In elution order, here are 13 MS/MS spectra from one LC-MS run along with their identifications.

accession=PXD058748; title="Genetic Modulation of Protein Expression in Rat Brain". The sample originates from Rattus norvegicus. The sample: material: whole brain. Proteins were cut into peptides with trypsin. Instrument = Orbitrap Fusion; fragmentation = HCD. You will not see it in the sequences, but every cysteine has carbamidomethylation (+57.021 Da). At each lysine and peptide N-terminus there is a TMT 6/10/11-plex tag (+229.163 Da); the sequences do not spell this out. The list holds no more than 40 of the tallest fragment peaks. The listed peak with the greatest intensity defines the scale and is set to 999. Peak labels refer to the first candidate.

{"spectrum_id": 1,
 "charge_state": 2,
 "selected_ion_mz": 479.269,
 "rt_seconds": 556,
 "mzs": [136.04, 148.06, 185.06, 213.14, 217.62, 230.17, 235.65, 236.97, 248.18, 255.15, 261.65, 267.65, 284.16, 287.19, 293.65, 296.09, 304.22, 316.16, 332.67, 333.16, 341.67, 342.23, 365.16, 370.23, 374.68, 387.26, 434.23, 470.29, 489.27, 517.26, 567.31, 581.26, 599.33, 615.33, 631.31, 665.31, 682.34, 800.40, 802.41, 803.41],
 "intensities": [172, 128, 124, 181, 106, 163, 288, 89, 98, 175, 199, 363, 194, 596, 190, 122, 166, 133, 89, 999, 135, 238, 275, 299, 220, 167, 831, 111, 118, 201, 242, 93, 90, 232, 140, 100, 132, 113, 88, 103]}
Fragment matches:
tag ion: 230.17
y2-NH3+: 255.15
y7+: 599.33
b5+: 615.33
Possible peptides:
1. EGAAGAPR (high)
Formula: C37[13C]4H69N12[15N]O13
Theoretical neutral mass: 956.5242 Da
Taxon: Rattus norvegicus

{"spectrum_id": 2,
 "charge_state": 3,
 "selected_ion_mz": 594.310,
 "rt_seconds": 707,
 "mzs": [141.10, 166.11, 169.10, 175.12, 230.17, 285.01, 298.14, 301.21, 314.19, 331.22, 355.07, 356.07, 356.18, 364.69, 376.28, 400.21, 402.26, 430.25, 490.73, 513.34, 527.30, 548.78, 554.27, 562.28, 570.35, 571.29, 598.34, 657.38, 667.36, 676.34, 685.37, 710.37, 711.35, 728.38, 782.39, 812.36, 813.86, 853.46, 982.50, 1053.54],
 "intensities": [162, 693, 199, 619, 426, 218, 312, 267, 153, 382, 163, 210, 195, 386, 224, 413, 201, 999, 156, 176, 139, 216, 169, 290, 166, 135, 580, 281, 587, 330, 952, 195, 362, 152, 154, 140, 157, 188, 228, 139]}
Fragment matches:
internal PA-CO: 141.10
y2++: 166.11
internal PA: 169.10
y1+: 175.12
tag ion: 230.17
internal EPA: 298.14
b1+: 301.21
y2-NH3+: 314.19
y2+: 331.22
y6-NH3++: 356.18
y6++: 364.69
y7++: 400.21
a2+: 402.26
b2+: 430.25
b3+: 527.30
y10++: 548.78
internal PQGDR: 554.27
a4+: 570.35
b4+: 598.34
a5+: 657.38
b5-H2O+: 667.36
y13++: 676.34
b5+: 685.37
y6-H2O+: 710.37
y6-NH3+: 711.35
y6+: 728.38
y7-NH3+: 782.39
b7+: 853.46
b8+: 982.50
b9+: 1053.54
Possible peptides:
1. AEPASPAEAPQGDRR (very high)
Formula: C71[13C]4H122N23[15N]O26
Theoretical neutral mass: 1779.9067 Da
Taxon: Rattus norvegicus

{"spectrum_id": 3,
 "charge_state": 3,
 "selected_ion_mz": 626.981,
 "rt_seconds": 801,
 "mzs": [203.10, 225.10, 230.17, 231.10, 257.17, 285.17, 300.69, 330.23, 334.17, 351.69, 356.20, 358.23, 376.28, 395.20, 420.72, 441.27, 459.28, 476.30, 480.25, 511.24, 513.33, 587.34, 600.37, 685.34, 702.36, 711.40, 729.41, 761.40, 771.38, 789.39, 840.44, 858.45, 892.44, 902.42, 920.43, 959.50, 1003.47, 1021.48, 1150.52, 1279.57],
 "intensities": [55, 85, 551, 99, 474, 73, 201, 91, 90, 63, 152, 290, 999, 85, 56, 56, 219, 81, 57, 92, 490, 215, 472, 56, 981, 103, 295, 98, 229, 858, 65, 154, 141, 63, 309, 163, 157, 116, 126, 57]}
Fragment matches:
internal TE-CO: 203.10
internal SH: 225.10
tag ion: 230.17
internal TE: 231.10
y2++: 257.17
y3++: 300.69
a1+: 330.23
y4-H2O++: 356.20
b1+: 358.23
y1+: 376.28
y5-H2O++: 420.72
b2-H2O+: 441.27
b2+: 459.28
y6++: 480.25
y2+: 513.33
b3+: 587.34
y3+: 600.37
b4-NH3+: 685.34
b4+: 702.36
y4-H2O+: 711.40
y4+: 729.41
a5+: 761.40
b5-H2O+: 771.38
b5+: 789.39
y5-H2O+: 840.44
y5+: 858.45
a6+: 892.44
b6-H2O+: 902.42
b6+: 920.43
y6+: 959.50
b7-H2O+: 1003.47
b7+: 1021.48
b8+: 1150.52
b9+: 1279.57
Possible peptides:
1. QTQDSMTEESHK (very high)
Formula: C71[13C]8H129N19[15N]2O29S
Theoretical neutral mass: 1877.9195 Da
Taxon: Rattus norvegicus

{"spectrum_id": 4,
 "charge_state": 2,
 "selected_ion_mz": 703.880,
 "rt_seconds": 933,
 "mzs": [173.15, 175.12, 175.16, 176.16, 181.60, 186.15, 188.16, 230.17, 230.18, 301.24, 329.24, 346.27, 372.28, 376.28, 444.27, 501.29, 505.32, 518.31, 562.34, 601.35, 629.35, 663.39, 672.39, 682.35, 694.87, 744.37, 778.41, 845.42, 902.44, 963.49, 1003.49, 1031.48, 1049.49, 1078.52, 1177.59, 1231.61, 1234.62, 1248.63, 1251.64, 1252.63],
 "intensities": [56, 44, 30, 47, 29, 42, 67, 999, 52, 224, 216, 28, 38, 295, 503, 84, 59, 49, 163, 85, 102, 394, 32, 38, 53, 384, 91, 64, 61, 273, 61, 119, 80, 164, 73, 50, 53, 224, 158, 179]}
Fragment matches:
tag ion: 230.17
a1+: 301.24
b1+: 329.24
y1+: 376.28
b2+: 444.27
b3+: 501.29
y2+: 505.32
y3+: 562.34
a4+: 601.35
b4+: 629.35
y4+: 663.39
precursor-H2O++: 694.87
b5+: 744.37
y5+: 778.41
b6+: 845.42
b7+: 902.44
y7+: 963.49
a8+: 1003.49
b8+: 1031.48
y8+: 1078.52
Possible peptides:
1. VDGQDTGEK (very high)
Formula: C53[13C]8H101N13[15N]2O22
Theoretical neutral mass: 1405.7455 Da

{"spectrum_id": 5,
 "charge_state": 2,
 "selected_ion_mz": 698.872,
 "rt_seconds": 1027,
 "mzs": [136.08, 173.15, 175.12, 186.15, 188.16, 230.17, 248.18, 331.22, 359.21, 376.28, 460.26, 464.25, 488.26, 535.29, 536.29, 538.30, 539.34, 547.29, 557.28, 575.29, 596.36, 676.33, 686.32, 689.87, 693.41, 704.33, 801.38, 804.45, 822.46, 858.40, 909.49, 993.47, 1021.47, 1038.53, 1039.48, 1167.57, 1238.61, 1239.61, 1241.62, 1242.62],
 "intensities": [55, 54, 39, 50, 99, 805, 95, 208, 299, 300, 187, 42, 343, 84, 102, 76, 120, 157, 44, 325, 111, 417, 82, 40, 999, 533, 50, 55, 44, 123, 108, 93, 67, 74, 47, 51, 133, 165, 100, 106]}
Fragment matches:
imm(Y): 136.08
tag ion: 230.17
a1+: 331.22
b1+: 359.21
y1+: 376.28
a2+: 460.26
b2+: 488.26
y2+: 539.34
a3+: 547.29
b3-H2O+: 557.28
b3+: 575.29
y3+: 596.36
a4+: 676.33
b4-H2O+: 686.32
precursor-H2O++: 689.87
y4+: 693.41
b4+: 704.33
b5+: 801.38
y5-H2O+: 804.45
y5+: 822.46
b6+: 858.40
y6+: 909.49
a7+: 993.47
b7+: 1021.47
y7+: 1038.53
Possible peptides:
1. EESEPGYK (very high)
Formula: C56[13C]8H99N11[15N]2O21
Theoretical neutral mass: 1395.7288 Da

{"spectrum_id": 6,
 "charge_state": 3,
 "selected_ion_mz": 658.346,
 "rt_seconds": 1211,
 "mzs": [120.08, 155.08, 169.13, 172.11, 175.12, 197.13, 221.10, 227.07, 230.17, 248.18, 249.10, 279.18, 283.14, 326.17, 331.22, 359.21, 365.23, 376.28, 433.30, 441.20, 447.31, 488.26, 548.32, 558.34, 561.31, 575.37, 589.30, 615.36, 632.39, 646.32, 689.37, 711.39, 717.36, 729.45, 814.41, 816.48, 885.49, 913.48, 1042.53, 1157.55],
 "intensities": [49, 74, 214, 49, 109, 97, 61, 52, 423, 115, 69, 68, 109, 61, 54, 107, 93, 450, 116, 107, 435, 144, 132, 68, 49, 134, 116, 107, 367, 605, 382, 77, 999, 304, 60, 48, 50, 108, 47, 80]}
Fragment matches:
internal PG: 155.08
internal PV-CO: 169.13
internal PV: 197.13
tag ion: 230.17
internal PGQ: 283.14
internal PVE: 326.17
a1+: 331.22
b1+: 359.21
y5++: 365.23
y1+: 376.28
internal PVED: 441.20
y2+: 447.31
b2+: 488.26
y3-NH3+: 558.34
a3+: 561.31
y3+: 575.37
b3+: 589.30
y4-NH3+: 615.36
y4+: 632.39
b4+: 646.32
a5+: 689.37
b5+: 717.36
y5+: 729.45
b6+: 814.41
y6+: 816.48
a7+: 885.49
b7+: 913.48
b8+: 1042.53
b9+: 1157.55
Possible peptides:
1. EETGAPVEDSPGQAK (very high)
Formula: C78[13C]8H139N19[15N]2O31
Theoretical neutral mass: 1972.0155 Da
Taxon: Rattus norvegicus

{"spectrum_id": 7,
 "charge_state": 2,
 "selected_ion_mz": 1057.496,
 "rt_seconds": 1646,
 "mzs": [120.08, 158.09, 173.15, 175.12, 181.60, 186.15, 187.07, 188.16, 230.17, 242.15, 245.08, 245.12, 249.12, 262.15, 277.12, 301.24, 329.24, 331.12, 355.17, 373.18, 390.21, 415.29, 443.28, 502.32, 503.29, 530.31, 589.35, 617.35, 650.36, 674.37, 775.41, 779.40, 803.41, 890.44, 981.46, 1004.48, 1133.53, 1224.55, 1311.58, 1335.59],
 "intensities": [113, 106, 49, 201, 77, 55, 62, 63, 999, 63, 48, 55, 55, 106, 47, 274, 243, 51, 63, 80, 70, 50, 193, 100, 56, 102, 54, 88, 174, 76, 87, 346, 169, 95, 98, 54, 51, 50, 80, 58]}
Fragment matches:
imm(F): 120.08
y1-NH3+: 158.09
y1+: 175.12
internal GE: 187.07
tag ion: 230.17
internal LQ: 242.15
internal DE: 245.08
y2-NH3+: 245.12
internal EF-CO: 249.12
y2+: 262.15
internal EF: 277.12
a1+: 301.24
b1+: 329.24
internal GESG: 331.12
y3-NH3+: 373.18
y3+: 390.21
a2+: 415.29
b2+: 443.28
a3+: 502.32
y4+: 503.29
b3+: 530.31
a4+: 589.35
b4+: 617.35
y5+: 650.36
b5+: 674.37
a6+: 775.41
y6+: 779.40
b6+: 803.41
b7+: 890.44
y8+: 981.46
b9+: 1004.48
b10+: 1133.53
y11+: 1224.55
y12+: 1311.58
b12+: 1335.59
Possible peptides:
1. VNSSGESGGESDEFLQSR (very high)
Formula: C83[13C]4H137N24[15N]O36
Theoretical neutral mass: 2112.9763 Da

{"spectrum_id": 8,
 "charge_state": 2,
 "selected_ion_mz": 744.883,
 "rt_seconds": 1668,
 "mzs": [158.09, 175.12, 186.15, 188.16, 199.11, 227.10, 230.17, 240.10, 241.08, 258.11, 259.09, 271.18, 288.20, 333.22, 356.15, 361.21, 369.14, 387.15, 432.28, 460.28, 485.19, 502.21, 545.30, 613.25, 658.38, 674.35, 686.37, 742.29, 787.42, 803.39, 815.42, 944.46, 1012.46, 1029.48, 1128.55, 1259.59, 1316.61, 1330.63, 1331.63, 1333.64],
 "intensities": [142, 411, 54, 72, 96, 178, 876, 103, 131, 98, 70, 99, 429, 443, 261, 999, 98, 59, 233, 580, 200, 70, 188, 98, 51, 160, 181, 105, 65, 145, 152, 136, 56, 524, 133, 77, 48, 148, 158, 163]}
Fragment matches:
y1-NH3+: 158.09
y1+: 175.12
internal PE-CO: 199.11
internal PE: 227.10
tag ion: 230.17
internal EQ-H2O: 240.10
internal EE-H2O: 241.08
internal EQ: 258.11
internal EE: 259.09
y2-NH3+: 271.18
y2+: 288.20
a1+: 333.22
internal PEE: 356.15
b1+: 361.21
internal EEQ-H2O: 369.14
internal EEQ: 387.15
a2+: 432.28
b2+: 460.28
internal PEEE: 485.19
y4+: 545.30
internal PEEEQ: 613.25
a4+: 658.38
y5+: 674.35
b4+: 686.37
internal PEEEQE: 742.29
a5+: 787.42
y6+: 803.39
b5+: 815.42
b6+: 944.46
y8-NH3+: 1012.46
y8+: 1029.48
y9+: 1128.55
Possible peptides:
1. MVPEEEQELR (very high)
Formula: C60[13C]4H106N15[15N]O22S
Theoretical neutral mass: 1487.7493 Da
Taxon: Rattus norvegicus

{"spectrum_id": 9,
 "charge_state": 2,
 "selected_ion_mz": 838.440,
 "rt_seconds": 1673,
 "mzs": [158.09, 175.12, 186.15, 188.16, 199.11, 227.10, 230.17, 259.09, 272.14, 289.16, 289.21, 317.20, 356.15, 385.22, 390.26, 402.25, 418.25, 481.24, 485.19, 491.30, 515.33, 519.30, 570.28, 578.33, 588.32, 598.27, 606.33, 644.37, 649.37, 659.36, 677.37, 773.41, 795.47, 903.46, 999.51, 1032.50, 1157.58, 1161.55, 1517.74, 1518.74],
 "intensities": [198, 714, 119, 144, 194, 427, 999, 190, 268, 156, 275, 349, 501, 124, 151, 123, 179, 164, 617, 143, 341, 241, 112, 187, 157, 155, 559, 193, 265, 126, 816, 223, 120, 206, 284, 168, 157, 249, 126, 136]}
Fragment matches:
y1-NH3+: 158.09
y1+: 175.12
internal PE-CO: 199.11
internal PE: 227.10
tag ion: 230.17
internal EE: 259.09
y2-NH3+: 272.14
y2+: 289.16
a1+: 289.21
b1+: 317.20
internal PEE: 356.15
y3-NH3+: 385.22
a2+: 390.26
y3+: 402.25
b2+: 418.25
internal PEEE: 485.19
a3+: 491.30
y4+: 515.33
b3+: 519.30
a4+: 578.33
b4-H2O+: 588.32
internal PEEEI: 598.27
b4+: 606.33
y5+: 644.37
a5+: 649.37
b5-H2O+: 659.36
b5+: 677.37
y6+: 773.41
b7+: 903.46
y8+: 999.51
b8+: 1032.50
y10+: 1157.58
b9+: 1161.55
Possible peptides:
1. STTSAPEEEILNR (very high)
Formula: C67[13C]4H119N18[15N]O27
Theoretical neutral mass: 1674.8627 Da
Taxon: Rattus norvegicus

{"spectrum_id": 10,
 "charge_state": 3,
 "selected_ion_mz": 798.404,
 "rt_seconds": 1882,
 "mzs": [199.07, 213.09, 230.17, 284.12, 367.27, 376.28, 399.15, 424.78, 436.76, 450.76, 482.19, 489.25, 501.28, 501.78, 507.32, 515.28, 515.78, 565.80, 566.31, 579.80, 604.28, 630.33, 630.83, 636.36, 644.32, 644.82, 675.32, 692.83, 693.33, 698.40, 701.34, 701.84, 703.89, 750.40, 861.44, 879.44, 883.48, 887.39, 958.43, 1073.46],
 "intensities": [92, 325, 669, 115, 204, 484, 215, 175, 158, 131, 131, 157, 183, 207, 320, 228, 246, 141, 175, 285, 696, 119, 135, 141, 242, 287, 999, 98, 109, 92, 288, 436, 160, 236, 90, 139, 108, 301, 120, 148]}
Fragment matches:
tag ion: 230.17
y1+: 376.28
b6++: 450.76
y2+: 507.32
b7++: 515.28
b7++ isotope: 515.78
b8++: 579.80
y3+: 636.36
b9++: 644.32
b9++ isotope: 644.82
b10-NH3++: 692.83
b10-NH3++ isotope: 693.33
b4-NH3+: 698.40
b10++: 701.34
b10++ isotope: 701.84
y4+: 750.40
y5-H2O+: 861.44
y5+: 879.44
b6-NH3+: 883.48
Possible peptides:
1. RLSEGQEEENLENEMK (very high)
Formula: C93[13C]8H167N25[15N]2O37S
Theoretical neutral mass: 2392.1946 Da
Taxon: Rattus norvegicus

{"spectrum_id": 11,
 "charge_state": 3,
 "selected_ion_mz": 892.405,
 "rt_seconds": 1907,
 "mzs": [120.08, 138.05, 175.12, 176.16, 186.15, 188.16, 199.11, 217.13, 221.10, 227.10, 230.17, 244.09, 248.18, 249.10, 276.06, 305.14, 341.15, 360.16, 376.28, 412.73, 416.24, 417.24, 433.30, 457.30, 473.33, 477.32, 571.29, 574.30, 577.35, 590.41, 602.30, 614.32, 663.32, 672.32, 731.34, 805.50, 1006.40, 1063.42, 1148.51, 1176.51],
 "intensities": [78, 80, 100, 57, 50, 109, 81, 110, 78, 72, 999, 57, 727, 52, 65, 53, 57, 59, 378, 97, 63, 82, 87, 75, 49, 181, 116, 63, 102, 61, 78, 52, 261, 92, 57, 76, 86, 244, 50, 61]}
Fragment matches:
tag ion: 230.17
y1+: 376.28
a3+: 574.30
y3+: 577.35
b3+: 602.30
b4+: 731.34
b6+: 1006.40
b7+: 1063.42
a8+: 1148.51
b8+: 1176.51
Possible peptides:
1. ENEECDGLMASTASCDVSNK (high)
Formula: C100[13C]8H177N27[15N]2O43S3
Theoretical neutral mass: 2674.1926 Da
Taxon: Rattus norvegicus

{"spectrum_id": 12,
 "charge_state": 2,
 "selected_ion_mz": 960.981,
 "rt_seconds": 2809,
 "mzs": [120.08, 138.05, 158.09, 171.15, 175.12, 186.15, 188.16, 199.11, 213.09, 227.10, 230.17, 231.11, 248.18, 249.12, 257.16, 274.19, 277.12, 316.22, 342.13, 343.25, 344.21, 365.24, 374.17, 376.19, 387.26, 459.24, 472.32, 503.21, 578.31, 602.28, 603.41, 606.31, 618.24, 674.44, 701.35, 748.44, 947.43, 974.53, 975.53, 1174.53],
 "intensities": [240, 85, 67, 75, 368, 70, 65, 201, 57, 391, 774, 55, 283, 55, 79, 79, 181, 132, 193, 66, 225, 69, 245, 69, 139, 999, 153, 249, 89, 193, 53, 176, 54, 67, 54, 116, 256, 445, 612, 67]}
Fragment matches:
imm(F): 120.08
y1-NH3+: 158.09
y1+: 175.12
internal PE-CO: 199.11
internal DP: 213.09
internal PE: 227.10
tag ion: 230.17
internal EF-CO: 249.12
y2-NH3+: 257.16
y2+: 274.19
internal EF: 277.12
a1+: 316.22
internal PED: 342.13
b1+: 344.21
internal FPE: 374.17
internal FEV: 376.19
b2+: 459.24
y4+: 472.32
internal PEFE: 503.21
a3+: 578.31
internal PEFEV: 602.28
b3+: 606.31
internal PEFEVV: 701.35
y6+: 748.44
b6+: 947.43
y8+: 974.53
Possible peptides:
1. NDFPEDPEFEVVVR (very high)
Formula: C84[13C]4H130N19[15N]O28
Theoretical neutral mass: 1919.9468 Da
Taxon: Rattus norvegicus

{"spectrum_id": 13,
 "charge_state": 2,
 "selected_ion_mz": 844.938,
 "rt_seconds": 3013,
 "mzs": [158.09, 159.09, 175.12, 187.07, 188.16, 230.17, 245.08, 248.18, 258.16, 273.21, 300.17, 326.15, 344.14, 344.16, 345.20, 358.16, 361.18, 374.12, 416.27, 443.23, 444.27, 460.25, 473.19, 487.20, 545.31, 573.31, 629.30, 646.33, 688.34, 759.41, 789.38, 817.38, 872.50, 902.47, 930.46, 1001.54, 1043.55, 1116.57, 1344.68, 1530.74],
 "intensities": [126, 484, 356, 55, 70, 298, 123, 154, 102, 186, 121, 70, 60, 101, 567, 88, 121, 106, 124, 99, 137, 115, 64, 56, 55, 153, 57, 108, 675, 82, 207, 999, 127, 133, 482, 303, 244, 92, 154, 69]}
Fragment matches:
y1-NH3+: 158.09
imm(W): 159.09
y1+: 175.12
internal GE: 187.07
tag ion: 230.17
internal ED: 245.08
internal LW: 300.17
internal VED: 344.14
y3-NH3+: 344.16
b1+: 345.20
internal DEI: 358.16
y3+: 361.18
internal EDE: 374.12
a2+: 416.27
y4-NH3+: 443.23
b2+: 444.27
y4+: 460.25
internal VEDE: 473.19
internal EDEI: 487.20
a3+: 545.31
b3+: 573.31
y5-NH3+: 629.30
y5+: 646.33
b4+: 688.34
y6+: 759.41
a5+: 789.38
b5+: 817.38
y7+: 872.50
a6+: 902.47
b6+: 930.46
y8+: 1001.54
b7+: 1043.55
y9+: 1116.57
y11+: 1344.68
Possible peptides:
1. DVEDEILWVGER (very high)
Formula: C72[13C]4H118N17[15N]O25
Theoretical neutral mass: 1687.8620 Da
Taxon: Rattus norvegicus